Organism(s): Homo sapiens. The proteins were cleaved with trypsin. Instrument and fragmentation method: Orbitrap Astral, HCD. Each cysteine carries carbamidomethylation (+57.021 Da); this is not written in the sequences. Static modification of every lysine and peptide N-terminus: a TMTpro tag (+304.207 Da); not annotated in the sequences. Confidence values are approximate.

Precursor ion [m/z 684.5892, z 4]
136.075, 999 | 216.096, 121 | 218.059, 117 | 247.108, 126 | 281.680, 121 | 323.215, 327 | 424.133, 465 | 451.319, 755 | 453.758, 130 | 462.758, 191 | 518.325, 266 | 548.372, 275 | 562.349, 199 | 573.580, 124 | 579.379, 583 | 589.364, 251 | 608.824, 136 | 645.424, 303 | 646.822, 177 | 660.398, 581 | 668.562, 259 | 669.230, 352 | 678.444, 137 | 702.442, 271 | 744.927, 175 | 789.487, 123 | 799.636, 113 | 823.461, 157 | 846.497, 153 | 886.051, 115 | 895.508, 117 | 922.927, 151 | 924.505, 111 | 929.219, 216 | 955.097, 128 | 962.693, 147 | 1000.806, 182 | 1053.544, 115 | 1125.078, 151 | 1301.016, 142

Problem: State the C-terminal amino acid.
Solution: Lysine, written K.

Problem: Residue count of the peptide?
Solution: Residues: 19.

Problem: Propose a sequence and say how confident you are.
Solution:
* NVAAYTEQEEADSQGCVQK (99%)

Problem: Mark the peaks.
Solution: 136.075: immonium Y, 216.096: int SQ, 218.059: int GC, 281.680: y2-NH3^2, 451.319: y1, 518.325: b2, 562.349: y2-NH3, 579.379: y2, 589.364: b3, 660.398: b4, 678.444: y3, 823.461: b5, 895.508: y5, 924.505: b6, 1053.544: b7

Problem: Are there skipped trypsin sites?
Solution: No.

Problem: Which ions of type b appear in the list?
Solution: b2, b3, b4, b5, b6 and b7.